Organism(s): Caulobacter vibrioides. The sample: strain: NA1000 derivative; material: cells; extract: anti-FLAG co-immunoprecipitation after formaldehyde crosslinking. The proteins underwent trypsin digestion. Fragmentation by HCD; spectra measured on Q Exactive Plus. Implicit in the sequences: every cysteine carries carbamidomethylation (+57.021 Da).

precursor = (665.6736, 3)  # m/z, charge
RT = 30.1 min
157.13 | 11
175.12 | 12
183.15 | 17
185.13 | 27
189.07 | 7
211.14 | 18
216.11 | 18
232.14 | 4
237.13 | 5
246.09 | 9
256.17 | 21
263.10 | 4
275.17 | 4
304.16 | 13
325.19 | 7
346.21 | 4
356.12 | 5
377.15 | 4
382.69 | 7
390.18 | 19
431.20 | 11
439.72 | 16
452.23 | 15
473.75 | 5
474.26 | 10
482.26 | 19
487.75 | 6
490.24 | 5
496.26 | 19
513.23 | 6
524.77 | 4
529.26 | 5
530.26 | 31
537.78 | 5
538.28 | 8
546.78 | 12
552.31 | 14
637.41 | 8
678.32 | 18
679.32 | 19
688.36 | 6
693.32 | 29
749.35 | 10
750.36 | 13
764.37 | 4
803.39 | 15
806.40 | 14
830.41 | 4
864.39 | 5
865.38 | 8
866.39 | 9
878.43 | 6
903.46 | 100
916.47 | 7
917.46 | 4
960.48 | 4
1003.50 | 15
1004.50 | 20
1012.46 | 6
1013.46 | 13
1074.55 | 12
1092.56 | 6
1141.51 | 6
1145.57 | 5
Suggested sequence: HKVHFDNLTPLYPEER (very high)
Mods: none; Chemical formula: C91H135N25O26; Precursor error: -1.0 ppm; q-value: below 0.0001; Organism: Caulobacter vibrioides; Precursor neutral mass: 1993.999 Da; Residues the ladder does not order: H1-F5, P13-E14
Ion assignments:
  175.12 y1
  183.15 int PL-CO
  211.14 int PL
  237.13 int VH
  263.10 int FD
  304.16 y2
  325.19 b5^2
  377.15 int FDN
  382.69 b6^2
  431.20 b7-NH3^2
  439.72 b7^2
  452.23 y7^2
  487.75 b8-NH3^2
  496.26 b8^2
  513.23 y4-NH3
  530.26 y4
  537.78 b9-H2O^2
  546.78 b9^2
  693.32 y5
  806.40 y6
  878.43 b7
  903.46 y7
  1004.50 y8
  1074.55 b9-H2O
  1092.56 b9
Looks chimeric with: GMGAFDAPGYEGR (2+), giving b2 189.07, y2 232.14, b3 246.09, y6 678.32, y7 749.35, y8 864.39